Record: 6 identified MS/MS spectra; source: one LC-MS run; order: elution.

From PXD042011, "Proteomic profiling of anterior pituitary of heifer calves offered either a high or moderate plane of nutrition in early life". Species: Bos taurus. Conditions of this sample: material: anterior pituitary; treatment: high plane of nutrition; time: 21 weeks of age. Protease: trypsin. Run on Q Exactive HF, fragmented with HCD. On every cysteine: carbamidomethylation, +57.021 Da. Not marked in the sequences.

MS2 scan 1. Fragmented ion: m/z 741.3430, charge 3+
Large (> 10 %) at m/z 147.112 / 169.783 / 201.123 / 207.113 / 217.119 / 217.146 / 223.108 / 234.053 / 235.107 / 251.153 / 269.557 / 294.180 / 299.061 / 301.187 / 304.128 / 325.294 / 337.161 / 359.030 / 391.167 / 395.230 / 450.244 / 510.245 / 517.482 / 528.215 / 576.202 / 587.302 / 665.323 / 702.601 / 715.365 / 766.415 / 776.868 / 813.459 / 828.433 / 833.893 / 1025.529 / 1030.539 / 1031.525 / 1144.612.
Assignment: AYSSFNPPMSDPDRPPCRK (probable, 90%)
Molecular formula: C95H144N28O30S2
Bonds covered: 5 of 18
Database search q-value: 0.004
Species: Bos taurus
Matched peaks: y1 (147.112), a2 (207.113), b2 (235.107), b3-H2O (304.128), y13²⁺ (776.868), y14²⁺ (833.893), y8 (1025.529)

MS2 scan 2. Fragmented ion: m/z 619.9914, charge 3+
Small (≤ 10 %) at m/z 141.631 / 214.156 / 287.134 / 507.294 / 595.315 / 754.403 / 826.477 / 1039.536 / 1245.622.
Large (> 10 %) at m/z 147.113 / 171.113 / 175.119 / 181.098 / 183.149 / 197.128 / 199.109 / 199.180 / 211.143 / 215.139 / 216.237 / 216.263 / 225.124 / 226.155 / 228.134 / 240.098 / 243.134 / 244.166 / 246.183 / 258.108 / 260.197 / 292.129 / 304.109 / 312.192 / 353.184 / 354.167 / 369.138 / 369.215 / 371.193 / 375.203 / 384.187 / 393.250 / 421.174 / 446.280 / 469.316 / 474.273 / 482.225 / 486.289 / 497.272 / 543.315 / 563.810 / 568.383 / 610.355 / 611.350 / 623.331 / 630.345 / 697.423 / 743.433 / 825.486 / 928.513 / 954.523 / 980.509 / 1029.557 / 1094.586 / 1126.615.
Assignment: ELEQLYQEQEVPKPK (secure, 99%)
Molecular formula: C83H132N20O28
Bonds covered: 9 of 14
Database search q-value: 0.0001
Species: Bos taurus
Matched peaks: y1 (147.113), a2 (215.139), b2-H2O (225.124), y2-H2O (226.155), b2 (243.134), y2 (244.166), LEQ-H2O internal (353.184), b3-H2O (354.167), LEQ internal (371.193), YQE internal (421.174), y4 (469.316), b4-H2O (482.225), y5 (568.383), b5-H2O (595.315), y10²⁺ (623.331), y6 (697.423), y7 (825.486), y8 (954.523)

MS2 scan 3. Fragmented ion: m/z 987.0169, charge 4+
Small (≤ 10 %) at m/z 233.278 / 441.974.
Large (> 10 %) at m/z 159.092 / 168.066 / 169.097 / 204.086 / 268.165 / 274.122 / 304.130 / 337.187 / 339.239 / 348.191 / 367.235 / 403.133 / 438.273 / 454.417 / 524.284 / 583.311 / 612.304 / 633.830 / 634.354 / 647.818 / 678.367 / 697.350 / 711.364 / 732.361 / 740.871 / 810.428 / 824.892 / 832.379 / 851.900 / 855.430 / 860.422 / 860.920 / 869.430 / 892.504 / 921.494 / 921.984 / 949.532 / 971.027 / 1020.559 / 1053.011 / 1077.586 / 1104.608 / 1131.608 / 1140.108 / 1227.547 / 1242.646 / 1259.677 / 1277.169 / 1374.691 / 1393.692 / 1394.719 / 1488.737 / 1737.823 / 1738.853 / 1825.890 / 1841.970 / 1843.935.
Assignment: KINNAHTIGCNAVSWAPAVVPGSLIDQPSGQKPNYIK (probable, 90%)
Molecular formula: C175H278N50O52S
Bonds covered: 16 of 36
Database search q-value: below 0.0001
Species: Bos taurus
Matched peaks: immonium W (159.092), AP internal (169.097), PAV internal (268.165), PAVV internal (367.235), b5-NH3 (524.284), PGSLID internal (583.311), b11²⁺ (612.304), y5 (634.354), b12²⁺ (647.818), b6 (678.367), b13²⁺ (697.350), b14-NH3²⁺ (732.361), b14²⁺ (740.871), b15-H2O²⁺ (824.892), b16-H2O²⁺ (860.422), b16-NH3²⁺ (860.920), b16²⁺ (869.430), b8 (892.504), y17²⁺ (921.494), b9 (949.532), y18²⁺ (971.027), y19²⁺ (1020.559), y21²⁺ (1104.608), y10 (1131.608), y22²⁺ (1140.108), y11-NH3 (1242.646), y11 (1259.677), b25-H2O²⁺ (1277.169), y12 (1374.691), b13 (1393.692), b16 (1737.823), y17 (1841.970), y35-NH3²⁺ (1843.935)

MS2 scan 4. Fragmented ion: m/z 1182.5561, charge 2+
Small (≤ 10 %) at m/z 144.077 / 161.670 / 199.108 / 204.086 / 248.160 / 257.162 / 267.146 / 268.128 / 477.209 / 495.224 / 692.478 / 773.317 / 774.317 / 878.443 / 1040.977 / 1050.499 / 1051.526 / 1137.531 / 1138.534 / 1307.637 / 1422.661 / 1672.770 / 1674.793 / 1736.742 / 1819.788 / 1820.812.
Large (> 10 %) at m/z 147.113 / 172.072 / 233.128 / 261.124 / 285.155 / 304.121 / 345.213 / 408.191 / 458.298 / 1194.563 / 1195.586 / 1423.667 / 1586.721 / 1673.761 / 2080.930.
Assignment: NGLPYFSYDLGSGDTSTMIPTK (secure, 99%)
Molecular formula: C105H158N24O36S
Bonds covered: 12 of 21
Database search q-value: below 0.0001
Species: Bos taurus
Matched peaks: a2 (144.077), y1 (147.113), b2 (172.072), PT internal (199.108), PY-CO internal (233.128), y2 (248.160), a3 (257.162), PY internal (261.124), b3-H2O (267.146), b3-NH3 (268.128), b3 (285.155), y3 (345.213), PYF internal (408.191), y4 (458.298), PYFS internal (495.224), PYFSYD internal (773.317), y10 (1050.499), y11 (1137.531), y11+i (1138.534), y12 (1194.563), y13 (1307.637), y14 (1422.661), y16 (1672.770)

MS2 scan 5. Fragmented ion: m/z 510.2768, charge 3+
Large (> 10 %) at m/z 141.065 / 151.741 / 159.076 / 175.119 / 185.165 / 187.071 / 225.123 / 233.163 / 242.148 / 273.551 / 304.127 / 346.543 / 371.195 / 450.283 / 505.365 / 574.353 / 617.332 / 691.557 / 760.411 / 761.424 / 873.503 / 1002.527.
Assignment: DAVLQELFYFRK (probable, 90%)
Molecular formula: C73H109N17O19
Bonds covered: 5 of 11
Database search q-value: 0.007
Species: Bos taurus
Matched peaks: a2 (159.076), b2 (187.071), LQ internal (242.148), LQE internal (371.195), y3 (450.283), y5 (760.411), y6 (873.503), y7 (1002.527)

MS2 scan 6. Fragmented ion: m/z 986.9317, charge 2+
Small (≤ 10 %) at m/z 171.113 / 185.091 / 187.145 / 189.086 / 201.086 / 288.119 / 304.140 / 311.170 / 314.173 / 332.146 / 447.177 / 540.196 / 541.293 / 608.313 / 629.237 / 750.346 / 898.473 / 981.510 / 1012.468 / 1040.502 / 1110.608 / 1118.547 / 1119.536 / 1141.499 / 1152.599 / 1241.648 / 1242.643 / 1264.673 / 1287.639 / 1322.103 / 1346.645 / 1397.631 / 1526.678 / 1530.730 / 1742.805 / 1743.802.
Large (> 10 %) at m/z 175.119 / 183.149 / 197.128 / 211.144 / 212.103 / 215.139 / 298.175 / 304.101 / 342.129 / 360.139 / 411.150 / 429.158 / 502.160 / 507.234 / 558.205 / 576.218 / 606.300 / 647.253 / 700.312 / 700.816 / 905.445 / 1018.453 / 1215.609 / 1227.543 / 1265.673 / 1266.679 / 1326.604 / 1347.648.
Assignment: (+42.01)-TDTSEAVPNFEEMFASR (probable, 90%)
Molecular formula: C84H125N21O32S
Bonds covered: 6 of 16
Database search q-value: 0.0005
Species: Bos taurus
Matched peaks: y1 (175.119), SEA internal (288.119), VPN internal (311.170), a3 (332.146), b3-H2O (342.129), b3 (360.139), b4-H2O (429.158), b4 (447.177), b5-H2O (558.205), b5 (576.218), b6-H2O (629.237), b6 (647.253), y10 (1227.543), y11 (1326.604), y12 (1397.631), y13 (1526.678)